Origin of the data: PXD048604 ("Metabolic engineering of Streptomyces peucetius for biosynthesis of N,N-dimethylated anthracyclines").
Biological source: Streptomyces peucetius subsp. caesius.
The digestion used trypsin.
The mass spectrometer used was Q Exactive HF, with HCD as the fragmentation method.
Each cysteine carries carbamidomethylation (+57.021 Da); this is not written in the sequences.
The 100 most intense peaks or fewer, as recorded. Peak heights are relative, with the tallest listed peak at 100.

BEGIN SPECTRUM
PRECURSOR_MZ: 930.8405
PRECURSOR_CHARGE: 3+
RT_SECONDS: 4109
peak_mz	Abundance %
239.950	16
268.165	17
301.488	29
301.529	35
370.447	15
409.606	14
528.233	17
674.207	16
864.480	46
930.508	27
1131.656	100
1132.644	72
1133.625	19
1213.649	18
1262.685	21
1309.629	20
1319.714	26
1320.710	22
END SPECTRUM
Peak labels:
268.165	internal-PGL
528.233	b6
864.480	y8
1131.656	y11
1262.685	y12
1319.714	y13
1320.710	y13 iso1
Top hit: VDAGNAPLSTYLGVLGMPGLTAYAGLLR
Posterior probability: 0.60
Neutral mass: 2789.500 Da